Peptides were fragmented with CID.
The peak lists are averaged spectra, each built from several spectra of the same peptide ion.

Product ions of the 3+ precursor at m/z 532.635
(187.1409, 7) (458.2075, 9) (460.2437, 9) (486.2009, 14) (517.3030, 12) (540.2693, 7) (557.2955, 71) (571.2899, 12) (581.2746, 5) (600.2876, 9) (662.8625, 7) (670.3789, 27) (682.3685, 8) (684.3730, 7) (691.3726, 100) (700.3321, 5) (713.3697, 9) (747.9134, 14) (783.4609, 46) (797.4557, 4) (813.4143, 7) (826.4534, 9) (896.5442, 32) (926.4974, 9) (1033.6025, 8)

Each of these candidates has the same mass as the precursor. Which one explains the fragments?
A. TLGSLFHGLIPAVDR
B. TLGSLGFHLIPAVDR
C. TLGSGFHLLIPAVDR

Choice C, TLGSGFHLLIPAVDR. b and y ions with a match: 9 for A, 9 for B and 13 for C.

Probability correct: 99%
Fragment annotation: 460.2437: y4, 557.2955: y5, 670.3789: y6, 783.4609: y7, 896.5442: y8, 1033.6025: y9, 517.3030: y9(2+), 662.8625: y12(2+), 691.3726: y13(2+), 747.9134: y14(2+), 700.3321: b7, 813.4143: b8, 926.4974: b9, 540.2693: y5-NH3, 682.3685: y13-H2O(2+), 187.1409: a2